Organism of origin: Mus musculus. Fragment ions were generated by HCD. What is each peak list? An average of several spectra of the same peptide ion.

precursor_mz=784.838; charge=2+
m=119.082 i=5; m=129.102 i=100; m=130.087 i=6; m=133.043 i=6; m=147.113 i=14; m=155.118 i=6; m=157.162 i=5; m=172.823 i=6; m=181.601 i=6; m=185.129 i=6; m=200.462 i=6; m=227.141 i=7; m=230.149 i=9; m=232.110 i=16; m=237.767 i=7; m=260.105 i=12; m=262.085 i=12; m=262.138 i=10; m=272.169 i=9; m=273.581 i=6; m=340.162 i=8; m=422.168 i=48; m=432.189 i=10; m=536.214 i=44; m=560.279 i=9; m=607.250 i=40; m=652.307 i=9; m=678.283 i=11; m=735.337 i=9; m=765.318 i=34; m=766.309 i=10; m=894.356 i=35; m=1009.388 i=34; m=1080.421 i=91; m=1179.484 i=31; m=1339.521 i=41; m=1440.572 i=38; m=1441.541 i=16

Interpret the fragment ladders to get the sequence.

From precursor m/z 784.838 and charge 2+, the neutral mass comes to 1567.661 Da.

y ladder, starting at 19.018 for water plus a proton, read from the C-terminus:
y1 147.113: +128.095 = K
y2 262.138: +115.025 = D
y(n) 422.168: +160.030 = tentatively C + G, order unknown
y(n) 536.214: +114.046 = N
y(n) 607.250: +71.036 = A
y(n) 678.283: +71.033 = A
y(n) 765.318: +87.035 = S
y(n) 894.356: +129.038 = E
y(n) 1009.388: +115.032 = D
y(n) 1080.421: +71.033 = A
y(n) 1179.484: +99.063 = V
y(n) 1339.521: +160.037 = tentatively C + G, order unknown
y(n) 1440.572: +101.051 = T
Remainder from the last y ion to MH+: 128.10 = K

b ions in order from the N-terminus, measured from a proton (1.007):
b2 230.149: +229.142 = tentatively K + T, order unknown
b(n) 560.279: +330.130 = a stretch that the mass alone does not identify

Sequence with mass gaps: KT[gap 160.037]VADESAAN[gap 160.030]DK.

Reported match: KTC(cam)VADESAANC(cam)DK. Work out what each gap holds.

C(cam) weighs 160.031, for the gap of 160.037.
C(cam) weighs 160.031, for the gap of 160.030.
The whole peptide comes to 1567.661 Da, against 1567.661 measured.

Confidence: very strong
Peak identities: [(129.102, "y(1)-H2O"), (130.087, "y(1)-NH3"), (133.043, "imm. C(cam)"), (147.113, "y(1)"), (230.149, "b(2)"), (232.110, "C(cam)V-CO internal"), (260.105, "C(cam)V internal"), (262.085, "TC(cam) internal"), (262.138, "y(2)"), (422.168, "y(3)"), (432.189, "TC(cam)VA internal"), (536.214, "y(4)"), (560.279, "b(5)"), (607.250, "y(5)"), (678.283, "y(6)"), (765.318, "y(7)"), (766.309, "y(7) 13C"), (894.356, "y(8)"), (1009.388, "y(9)"), (1080.421, "y(10)"), (1179.484, "y(11)"), (1339.521, "y(12)"), (1440.572, "y(13)")]